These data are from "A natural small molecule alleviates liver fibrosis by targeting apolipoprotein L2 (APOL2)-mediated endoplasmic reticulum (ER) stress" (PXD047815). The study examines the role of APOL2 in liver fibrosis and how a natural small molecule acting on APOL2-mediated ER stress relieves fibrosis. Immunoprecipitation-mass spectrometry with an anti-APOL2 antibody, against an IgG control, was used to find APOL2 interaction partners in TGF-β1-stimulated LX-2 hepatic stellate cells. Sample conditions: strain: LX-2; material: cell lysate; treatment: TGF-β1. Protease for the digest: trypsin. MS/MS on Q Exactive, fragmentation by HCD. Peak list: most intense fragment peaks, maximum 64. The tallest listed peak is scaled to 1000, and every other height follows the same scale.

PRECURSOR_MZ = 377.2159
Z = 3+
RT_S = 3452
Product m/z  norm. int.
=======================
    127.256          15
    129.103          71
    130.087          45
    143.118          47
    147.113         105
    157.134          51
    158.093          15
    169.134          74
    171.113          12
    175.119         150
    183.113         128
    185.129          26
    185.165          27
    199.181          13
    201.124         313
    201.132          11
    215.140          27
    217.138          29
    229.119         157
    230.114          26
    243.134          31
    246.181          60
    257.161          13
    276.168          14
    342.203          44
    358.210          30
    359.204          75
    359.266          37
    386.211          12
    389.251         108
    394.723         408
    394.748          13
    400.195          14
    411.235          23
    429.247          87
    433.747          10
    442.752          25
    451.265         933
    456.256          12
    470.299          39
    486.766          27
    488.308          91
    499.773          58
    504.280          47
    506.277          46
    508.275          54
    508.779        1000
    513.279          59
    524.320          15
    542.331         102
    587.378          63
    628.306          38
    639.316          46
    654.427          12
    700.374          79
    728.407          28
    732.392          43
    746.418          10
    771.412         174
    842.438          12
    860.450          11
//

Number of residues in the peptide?
The peptide is 10 residues long.

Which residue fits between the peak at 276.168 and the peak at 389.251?
The peaks are 113.083 apart, matching leucine or isoleucine (L/I) with residue mass 113.084.

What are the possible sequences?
{"LDIAGRDITR": "near certain, 99%"}

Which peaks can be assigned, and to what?
157.134 = internal IA-CO; 158.093 = y1-NH3; 175.119 = y1; 185.129 = internal IA; 201.124 = a2; 215.140 = internal IT; 229.119 = b2; 276.168 = y2; 342.203 = b3; 359.204 = y6^2+; 386.211 = y7-NH3^2+; 389.251 = y3; 394.723 = y7^2+; 400.195 = internal AGRD; 442.752 = y8-NH3^2+; 451.265 = y8^2+; 499.773 = y9-H2O^2+; 504.280 = y4; 508.779 = y9^2+; 700.374 = y6-NH3; 771.412 = y7-NH3